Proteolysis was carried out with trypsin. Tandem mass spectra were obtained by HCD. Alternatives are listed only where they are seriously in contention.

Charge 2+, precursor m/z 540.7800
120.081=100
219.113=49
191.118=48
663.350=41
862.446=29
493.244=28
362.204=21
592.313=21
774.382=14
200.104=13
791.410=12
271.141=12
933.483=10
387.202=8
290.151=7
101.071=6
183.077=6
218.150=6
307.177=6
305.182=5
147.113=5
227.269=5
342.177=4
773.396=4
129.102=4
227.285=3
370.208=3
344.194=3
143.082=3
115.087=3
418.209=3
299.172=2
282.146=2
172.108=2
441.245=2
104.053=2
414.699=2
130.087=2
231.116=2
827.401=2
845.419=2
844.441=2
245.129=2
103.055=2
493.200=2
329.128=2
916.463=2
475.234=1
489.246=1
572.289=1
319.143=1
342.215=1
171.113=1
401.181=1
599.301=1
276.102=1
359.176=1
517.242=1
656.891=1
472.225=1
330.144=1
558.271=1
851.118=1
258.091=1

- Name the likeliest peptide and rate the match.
  - FAAQAVMGSAK [confident]

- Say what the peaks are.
  F immonium 120.081, b(2) 219.113, a(2) 191.118, y(7) 663.350, y(9) 862.446, y(5) 493.244, y(4) 362.204, y(6) 592.313, y(8)-NH3 774.382, internal AQ 200.104, y(8) 791.410, internal AAQ 271.141, y(10) 933.483, y(8)-H2O 2+ 387.202, b(3) 290.151, Q immonium 101.071, y(2) 218.150, y(3) 305.182, y(1) 147.113, internal AAQA 342.177, y(8)-H2O 773.396, y(1)-H2O 129.102, internal AQAV 370.208, y(4)-H2O 344.194, internal AA 143.082, internal AA-CO 115.087, b(4) 418.209, internal QAV 299.172, internal AQ-CO 172.108, M immonium 104.053, y(1)-NH3 130.087, internal VM 231.116, y(9)-NH3 845.419, y(9)-H2O 844.441, y(10)-NH3 916.463, y(5)-H2O 475.234, b(5) 489.246, internal AV 171.113, b(4)-NH3 401.181, internal MGS 276.102, internal AVMG 359.176, internal MGS-H2O 258.091

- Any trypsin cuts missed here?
  No site was missed.